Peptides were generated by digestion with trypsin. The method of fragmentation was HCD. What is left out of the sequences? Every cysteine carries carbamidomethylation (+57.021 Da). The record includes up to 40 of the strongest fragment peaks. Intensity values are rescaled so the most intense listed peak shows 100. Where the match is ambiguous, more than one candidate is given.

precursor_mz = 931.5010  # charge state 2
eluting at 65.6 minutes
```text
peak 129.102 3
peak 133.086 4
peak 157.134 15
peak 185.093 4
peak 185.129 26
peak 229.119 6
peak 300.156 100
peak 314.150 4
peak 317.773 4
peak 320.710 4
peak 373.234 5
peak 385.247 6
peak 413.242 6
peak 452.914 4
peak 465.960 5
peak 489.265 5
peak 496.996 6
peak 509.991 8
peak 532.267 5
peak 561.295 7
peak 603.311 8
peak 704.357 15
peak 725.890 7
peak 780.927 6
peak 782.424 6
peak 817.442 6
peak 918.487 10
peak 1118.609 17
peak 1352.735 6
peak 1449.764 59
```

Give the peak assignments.
489.265,y4
603.311,y5
704.357,y6
817.442,y7
918.487,y8
1118.609,y10
1449.764,y13
185.129,b2
300.156,b3
413.242,b4
129.102,y1-H2O
157.134,a2
385.247,a4
185.093,int PS
229.119,int LD

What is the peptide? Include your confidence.
#1 ALDLPSFSLTLTNNLDK, probability 99%

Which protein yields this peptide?
E3 ubiquitin-protein ligase TRIM69 (TRIM69, Q86WT6), residues 426 to 442.

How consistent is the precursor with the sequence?
Error in ppm: +2.2 (calculated m/z 931.4989).